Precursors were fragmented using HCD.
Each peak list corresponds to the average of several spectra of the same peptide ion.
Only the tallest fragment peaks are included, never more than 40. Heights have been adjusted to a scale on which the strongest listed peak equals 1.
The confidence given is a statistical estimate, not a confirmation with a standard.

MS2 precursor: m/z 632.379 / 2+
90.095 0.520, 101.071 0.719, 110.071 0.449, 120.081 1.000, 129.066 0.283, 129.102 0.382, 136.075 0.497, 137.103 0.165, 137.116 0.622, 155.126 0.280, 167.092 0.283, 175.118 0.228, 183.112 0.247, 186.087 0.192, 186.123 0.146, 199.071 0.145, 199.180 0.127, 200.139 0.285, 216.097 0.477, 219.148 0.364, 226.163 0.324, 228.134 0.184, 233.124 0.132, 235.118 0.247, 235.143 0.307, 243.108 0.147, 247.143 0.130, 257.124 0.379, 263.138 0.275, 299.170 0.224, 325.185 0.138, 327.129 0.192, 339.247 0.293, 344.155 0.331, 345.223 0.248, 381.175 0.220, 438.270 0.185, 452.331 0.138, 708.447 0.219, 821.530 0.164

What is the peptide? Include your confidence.
TNQVLGQALLAK[Label:13C(6)15N(2)] (0.99)

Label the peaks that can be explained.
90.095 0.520 [n/a], 101.071 0.719 [imm Q], 110.071 0.449 [n/a], 120.081 1.000 [n/a], 129.066 0.283 [n/a], 129.102 0.382 [n/a], 136.075 0.497 [n/a], 137.103 0.165 [n/a], 137.116 0.622 [y1-H2O], 155.126 0.280 [y1], 167.092 0.283 [n/a], 175.118 0.228 [n/a], 183.112 0.247 [n/a], 186.087 0.192 [n/a], 186.123 0.146 [n/a], 199.071 0.145 [b2-NH3], 199.180 0.127 [n/a], 200.139 0.285 [n/a], 216.097 0.477 [b2], 219.148 0.364 [n/a], 226.163 0.324 [y2], 228.134 0.184 [n/a], 233.124 0.132 [n/a], 235.118 0.247 [n/a], 235.143 0.307 [n/a], 243.108 0.147 [n/a], 247.143 0.130 [n/a], 257.124 0.379 [internal GQA], 263.138 0.275 [n/a], 299.170 0.224 [internal LGQ], 325.185 0.138 [n/a], 327.129 0.192 [b3-NH3], 339.247 0.293 [y3], 344.155 0.331 [b3], 345.223 0.248 [n/a], 381.175 0.220 [n/a], 438.270 0.185 [n/a], 452.331 0.138 [y4], 708.447 0.219 [y7], 821.530 0.164 [y8]